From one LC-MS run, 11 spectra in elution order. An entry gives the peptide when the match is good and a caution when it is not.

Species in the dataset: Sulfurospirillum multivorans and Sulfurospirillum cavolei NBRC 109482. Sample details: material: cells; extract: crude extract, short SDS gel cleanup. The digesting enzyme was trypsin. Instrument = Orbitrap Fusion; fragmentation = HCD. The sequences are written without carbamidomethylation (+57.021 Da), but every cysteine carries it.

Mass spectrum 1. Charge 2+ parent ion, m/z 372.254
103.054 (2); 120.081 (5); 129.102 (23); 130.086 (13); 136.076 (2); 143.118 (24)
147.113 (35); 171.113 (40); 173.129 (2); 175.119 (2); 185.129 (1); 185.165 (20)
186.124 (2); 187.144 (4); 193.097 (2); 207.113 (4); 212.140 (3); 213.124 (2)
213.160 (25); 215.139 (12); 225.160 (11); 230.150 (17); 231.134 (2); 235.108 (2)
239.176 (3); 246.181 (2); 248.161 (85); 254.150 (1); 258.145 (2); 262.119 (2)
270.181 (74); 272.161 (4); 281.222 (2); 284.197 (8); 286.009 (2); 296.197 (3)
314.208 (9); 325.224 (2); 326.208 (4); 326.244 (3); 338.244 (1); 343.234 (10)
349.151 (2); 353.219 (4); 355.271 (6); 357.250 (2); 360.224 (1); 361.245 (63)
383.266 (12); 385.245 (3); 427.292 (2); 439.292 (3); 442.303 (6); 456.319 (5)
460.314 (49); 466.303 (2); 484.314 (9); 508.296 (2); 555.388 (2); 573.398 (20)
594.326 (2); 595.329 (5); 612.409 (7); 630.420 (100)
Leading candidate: LGIVLTK
Chance of being right: 95%
Calculated mass: 742.4953 Da; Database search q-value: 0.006
Identified fragments:
147.113	y1
248.161	y2
361.245	y3
460.314	y4
573.398	y5
630.420	y6
171.113	b2
284.197	b3
383.266	b4
129.102	y1-H2O
130.086	y1-NH3
230.150	y2-H2O
231.134	y2-NH3
343.234	y3-H2O
442.303	y4-H2O
555.388	y5-H2O
612.409	y6-H2O
143.118	a2
355.271	a4
185.165	IV-CO internal
187.144	LT-CO internal
213.160	IV internal
215.139	LT internal
270.181	GIV internal
296.197	VLT-H2O internal
314.208	VLT internal
326.244	IVL internal
427.292	IVLT internal

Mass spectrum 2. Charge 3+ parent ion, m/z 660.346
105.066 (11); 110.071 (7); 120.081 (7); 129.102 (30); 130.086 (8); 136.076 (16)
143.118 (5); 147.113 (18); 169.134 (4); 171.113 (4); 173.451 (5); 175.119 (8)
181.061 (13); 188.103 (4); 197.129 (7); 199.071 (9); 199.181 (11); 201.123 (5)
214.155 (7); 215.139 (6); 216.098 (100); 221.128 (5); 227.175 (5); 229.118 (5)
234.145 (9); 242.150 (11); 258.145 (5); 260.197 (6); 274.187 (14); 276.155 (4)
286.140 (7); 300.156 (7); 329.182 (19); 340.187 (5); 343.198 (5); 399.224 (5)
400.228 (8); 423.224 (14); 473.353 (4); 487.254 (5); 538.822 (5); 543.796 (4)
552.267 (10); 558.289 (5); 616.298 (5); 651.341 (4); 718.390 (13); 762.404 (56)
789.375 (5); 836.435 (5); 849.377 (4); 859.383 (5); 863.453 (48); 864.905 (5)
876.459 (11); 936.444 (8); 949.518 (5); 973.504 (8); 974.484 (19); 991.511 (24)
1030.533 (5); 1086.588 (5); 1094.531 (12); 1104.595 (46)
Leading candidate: not identified

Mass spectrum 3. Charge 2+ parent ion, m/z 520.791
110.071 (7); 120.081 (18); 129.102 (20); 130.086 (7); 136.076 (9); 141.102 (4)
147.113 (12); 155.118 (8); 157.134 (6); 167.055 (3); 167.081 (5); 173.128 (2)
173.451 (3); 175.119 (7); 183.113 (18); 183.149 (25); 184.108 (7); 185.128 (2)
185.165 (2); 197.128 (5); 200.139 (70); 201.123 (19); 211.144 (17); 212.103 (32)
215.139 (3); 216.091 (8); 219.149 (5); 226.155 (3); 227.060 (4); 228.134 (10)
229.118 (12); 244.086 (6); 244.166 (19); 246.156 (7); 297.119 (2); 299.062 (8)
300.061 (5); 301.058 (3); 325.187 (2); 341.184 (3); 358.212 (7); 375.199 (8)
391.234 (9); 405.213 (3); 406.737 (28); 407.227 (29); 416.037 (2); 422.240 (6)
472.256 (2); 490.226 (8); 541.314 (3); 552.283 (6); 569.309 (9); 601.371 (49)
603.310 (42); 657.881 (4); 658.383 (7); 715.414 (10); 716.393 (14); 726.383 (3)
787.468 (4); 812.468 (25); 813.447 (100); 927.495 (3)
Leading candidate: NIPILDEAR
Chance of being right: 98%
Calculated mass: 1039.5662 Da; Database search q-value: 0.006
Identified fragments:
175.119	y1
246.156	y2
375.199	y3
490.226	y4
603.310	y5
716.393	y6
813.447	y7
407.227	y7 2+
228.134	b2
325.187	b3
200.139	a2
Likely co-fragmented peptide: LDPNPLFPK, charge 2, m/z 520.79; its peaks: y1 147.113, b2 229.118, y2 244.166, y3 391.234, y5 601.371, y6 715.414, y7 812.468, y8 927.495

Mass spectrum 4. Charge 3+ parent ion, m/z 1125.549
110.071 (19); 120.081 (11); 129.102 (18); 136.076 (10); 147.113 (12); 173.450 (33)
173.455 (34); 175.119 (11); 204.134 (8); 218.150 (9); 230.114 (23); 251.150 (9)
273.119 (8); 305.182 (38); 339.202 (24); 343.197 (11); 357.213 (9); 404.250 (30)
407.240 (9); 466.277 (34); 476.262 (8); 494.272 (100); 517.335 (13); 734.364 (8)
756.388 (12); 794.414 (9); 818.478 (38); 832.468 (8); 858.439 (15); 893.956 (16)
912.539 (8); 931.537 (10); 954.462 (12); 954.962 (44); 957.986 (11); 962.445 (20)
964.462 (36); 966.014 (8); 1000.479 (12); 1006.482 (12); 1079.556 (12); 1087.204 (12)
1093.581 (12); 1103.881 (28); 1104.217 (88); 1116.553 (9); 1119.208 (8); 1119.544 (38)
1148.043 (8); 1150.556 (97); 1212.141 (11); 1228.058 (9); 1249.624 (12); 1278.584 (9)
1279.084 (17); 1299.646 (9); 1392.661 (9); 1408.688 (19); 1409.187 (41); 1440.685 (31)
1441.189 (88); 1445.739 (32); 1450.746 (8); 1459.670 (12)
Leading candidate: unknown

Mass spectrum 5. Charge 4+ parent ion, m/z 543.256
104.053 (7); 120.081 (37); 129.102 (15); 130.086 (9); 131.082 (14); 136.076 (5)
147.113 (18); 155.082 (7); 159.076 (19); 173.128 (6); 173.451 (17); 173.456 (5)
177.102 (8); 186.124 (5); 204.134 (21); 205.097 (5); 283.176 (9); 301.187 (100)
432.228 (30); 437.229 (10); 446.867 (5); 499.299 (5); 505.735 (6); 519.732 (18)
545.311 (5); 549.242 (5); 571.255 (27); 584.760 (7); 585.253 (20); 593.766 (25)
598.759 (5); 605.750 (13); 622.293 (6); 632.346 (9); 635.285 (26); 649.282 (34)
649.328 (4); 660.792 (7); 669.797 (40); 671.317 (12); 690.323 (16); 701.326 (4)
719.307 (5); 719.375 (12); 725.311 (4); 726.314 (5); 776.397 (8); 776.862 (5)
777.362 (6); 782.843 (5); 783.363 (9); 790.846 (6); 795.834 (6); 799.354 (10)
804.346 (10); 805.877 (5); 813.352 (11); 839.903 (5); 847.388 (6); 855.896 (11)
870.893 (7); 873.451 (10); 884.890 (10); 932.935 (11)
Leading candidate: unassigned

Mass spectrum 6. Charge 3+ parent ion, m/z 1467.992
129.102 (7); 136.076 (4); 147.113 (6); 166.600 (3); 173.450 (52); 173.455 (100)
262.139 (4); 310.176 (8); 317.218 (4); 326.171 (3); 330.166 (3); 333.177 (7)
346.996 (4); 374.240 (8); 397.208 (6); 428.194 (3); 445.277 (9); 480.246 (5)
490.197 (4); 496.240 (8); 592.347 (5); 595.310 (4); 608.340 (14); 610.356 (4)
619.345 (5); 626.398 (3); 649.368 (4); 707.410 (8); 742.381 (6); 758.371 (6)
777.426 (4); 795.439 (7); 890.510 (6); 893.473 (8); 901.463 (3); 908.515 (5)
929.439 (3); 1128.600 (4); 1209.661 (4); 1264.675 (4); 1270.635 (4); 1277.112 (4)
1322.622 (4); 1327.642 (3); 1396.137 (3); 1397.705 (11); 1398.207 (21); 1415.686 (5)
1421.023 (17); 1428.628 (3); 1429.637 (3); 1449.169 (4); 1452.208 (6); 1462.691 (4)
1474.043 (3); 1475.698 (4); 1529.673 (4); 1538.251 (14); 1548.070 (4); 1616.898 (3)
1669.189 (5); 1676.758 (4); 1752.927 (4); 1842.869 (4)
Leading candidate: unidentified

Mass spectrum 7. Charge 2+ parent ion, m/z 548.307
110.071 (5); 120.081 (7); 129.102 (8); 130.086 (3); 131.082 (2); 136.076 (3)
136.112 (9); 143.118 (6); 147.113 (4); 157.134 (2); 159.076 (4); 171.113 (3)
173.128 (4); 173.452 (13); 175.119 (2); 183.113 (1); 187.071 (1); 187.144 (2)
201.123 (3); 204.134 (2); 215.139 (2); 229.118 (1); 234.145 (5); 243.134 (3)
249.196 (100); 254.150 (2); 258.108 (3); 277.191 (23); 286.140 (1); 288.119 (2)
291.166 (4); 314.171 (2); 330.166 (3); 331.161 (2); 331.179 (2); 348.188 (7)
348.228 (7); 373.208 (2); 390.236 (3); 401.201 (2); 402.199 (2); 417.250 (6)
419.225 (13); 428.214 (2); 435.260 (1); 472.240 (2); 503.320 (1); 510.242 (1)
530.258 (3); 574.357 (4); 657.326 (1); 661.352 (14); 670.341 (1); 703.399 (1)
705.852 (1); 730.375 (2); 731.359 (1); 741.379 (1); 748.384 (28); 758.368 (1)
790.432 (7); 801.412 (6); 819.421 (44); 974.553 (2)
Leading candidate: none found

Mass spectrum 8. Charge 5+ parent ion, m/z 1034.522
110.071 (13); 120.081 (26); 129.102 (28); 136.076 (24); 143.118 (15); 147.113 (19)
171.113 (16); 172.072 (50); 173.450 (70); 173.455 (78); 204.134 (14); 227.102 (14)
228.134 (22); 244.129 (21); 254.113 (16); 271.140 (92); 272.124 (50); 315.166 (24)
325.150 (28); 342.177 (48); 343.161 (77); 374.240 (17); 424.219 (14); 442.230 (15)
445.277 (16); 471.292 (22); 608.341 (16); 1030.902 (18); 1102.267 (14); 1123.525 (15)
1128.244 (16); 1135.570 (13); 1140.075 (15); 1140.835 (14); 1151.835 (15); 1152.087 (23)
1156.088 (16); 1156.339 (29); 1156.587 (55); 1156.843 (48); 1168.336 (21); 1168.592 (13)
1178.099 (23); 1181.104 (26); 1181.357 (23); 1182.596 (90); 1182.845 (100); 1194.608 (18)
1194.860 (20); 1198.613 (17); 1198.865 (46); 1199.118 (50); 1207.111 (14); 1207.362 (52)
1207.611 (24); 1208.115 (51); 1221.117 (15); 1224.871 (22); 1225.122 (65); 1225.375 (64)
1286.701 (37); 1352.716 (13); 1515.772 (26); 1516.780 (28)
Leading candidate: unknown

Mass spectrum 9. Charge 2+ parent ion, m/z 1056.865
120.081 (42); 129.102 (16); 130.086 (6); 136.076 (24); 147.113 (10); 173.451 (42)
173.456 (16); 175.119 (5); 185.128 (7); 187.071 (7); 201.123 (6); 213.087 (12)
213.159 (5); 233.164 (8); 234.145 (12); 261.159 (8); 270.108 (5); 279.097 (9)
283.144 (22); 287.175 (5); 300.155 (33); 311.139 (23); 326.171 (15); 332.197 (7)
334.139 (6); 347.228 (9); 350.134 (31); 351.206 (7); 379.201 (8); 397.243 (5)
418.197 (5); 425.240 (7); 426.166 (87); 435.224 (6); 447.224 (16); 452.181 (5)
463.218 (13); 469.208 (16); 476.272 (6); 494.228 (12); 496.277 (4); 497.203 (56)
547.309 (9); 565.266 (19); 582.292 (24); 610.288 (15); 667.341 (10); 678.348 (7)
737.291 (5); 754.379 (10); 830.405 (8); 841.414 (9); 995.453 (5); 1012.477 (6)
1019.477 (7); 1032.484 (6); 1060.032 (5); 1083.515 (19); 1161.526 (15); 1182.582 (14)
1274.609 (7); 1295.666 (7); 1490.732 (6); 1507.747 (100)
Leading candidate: unassigned

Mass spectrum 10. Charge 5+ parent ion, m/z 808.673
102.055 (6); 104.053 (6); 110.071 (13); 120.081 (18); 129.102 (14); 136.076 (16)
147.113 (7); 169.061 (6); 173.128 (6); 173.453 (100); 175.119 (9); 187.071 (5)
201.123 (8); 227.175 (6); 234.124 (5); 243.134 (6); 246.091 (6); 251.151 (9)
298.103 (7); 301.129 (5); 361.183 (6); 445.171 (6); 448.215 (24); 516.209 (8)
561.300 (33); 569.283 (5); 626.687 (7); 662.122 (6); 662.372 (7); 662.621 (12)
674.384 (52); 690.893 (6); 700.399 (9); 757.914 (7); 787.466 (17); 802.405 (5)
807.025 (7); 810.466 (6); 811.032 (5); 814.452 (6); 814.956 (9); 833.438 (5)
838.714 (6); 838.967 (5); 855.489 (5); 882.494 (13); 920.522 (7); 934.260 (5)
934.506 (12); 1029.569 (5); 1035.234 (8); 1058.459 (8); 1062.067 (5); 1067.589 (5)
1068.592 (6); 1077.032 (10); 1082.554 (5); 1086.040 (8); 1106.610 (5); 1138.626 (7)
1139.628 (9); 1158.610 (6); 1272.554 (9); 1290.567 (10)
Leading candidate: not identified

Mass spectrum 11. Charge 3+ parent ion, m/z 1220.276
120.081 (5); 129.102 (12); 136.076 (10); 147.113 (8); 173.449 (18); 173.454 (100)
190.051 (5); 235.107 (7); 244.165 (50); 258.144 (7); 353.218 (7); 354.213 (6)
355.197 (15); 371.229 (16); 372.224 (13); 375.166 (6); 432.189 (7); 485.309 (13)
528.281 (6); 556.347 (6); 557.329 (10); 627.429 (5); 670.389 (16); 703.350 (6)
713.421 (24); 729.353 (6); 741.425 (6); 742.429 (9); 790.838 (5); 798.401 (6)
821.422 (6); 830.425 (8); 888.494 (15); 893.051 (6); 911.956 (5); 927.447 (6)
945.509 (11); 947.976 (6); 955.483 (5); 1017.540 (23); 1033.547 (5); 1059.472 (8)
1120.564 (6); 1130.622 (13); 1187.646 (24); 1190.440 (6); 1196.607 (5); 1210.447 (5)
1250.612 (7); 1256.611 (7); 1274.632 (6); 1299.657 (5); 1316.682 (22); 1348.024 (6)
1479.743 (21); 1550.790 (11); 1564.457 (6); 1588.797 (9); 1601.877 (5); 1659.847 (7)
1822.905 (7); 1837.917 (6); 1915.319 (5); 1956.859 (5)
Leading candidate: not identified